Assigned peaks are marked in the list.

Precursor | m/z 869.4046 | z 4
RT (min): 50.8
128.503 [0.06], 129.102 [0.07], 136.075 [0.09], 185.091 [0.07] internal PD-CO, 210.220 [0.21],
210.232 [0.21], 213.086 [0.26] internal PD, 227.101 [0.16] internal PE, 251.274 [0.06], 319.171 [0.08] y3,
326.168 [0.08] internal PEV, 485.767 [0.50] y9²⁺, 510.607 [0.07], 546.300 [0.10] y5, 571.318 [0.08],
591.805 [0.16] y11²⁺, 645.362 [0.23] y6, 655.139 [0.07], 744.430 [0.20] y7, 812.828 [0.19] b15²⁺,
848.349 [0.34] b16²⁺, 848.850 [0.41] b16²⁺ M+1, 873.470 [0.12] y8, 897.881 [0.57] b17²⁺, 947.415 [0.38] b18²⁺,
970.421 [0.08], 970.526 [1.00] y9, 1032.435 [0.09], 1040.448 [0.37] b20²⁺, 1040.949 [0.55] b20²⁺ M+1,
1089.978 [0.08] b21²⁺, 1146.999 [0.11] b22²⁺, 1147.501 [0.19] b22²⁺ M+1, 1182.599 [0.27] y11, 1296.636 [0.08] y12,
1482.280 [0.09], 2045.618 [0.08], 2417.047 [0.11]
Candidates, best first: {"FNDGDTISHDAHDQAAVVADVNPDPEVVQVGSR": "high"}
Modifications: none; Chemical formula: C146H224N44O55; Precursor error: -5.5 ppm; Matched intensity: 83%; Bonds covered: 13 of 32; Neutral mass: 3473.589 Da; Residues the ladder does not order: F1-A15, A19-D20, P23-D24, Q29-V30, G31-R33

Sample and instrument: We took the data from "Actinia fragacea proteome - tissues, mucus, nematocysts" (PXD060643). The sample analysed here came from Actinia fragacea. Recorded for this sample: extract: SDT buffer protein extract, trypsin digest. The protease here was trypsin. The mass spectrometer used for acquisition was Q Exactive HF.